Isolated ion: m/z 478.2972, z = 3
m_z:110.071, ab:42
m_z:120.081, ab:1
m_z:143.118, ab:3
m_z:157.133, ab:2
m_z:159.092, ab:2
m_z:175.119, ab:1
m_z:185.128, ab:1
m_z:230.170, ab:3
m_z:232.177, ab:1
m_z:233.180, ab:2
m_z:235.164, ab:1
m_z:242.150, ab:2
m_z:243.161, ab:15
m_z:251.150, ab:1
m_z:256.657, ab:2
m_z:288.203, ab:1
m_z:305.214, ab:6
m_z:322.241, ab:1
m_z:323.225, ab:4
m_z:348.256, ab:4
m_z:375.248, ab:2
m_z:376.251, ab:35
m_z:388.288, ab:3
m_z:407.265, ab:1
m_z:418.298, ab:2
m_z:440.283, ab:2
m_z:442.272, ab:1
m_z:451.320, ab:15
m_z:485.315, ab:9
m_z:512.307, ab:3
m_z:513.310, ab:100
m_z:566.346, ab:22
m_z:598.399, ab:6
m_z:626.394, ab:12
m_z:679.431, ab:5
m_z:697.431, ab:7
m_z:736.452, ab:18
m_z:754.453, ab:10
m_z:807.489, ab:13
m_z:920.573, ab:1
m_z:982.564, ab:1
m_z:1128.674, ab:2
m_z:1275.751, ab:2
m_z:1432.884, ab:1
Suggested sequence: [TMTpro]-AHLDQLK[TMTpro] (likely); alternatively [TMTpro]-AHLQDLK[TMTpro] (unlikely)
Explained peaks (best match): 110.071 = immonium H | 242.150 = internal QL | 251.150 = internal HL | 305.214 = intact tag | 348.256 = a1 | 376.251 = b1 | 451.320 = y1 | 485.315 = a2 | 513.310 = b2 | 598.399 = a3 | 626.394 = b3 | 807.489 = y4 | 920.573 = y5 | 982.564 = b6 | 1432.884 = precursor

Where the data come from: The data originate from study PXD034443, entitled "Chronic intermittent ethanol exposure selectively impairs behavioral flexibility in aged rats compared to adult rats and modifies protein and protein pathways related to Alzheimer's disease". Organism of origin: Rattus norvegicus. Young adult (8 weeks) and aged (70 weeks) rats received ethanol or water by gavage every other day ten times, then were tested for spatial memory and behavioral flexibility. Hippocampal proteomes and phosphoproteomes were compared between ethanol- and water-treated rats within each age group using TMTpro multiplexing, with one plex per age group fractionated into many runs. Digestion enzyme: trypsin. Acquisition instrument: Q Exactive HF.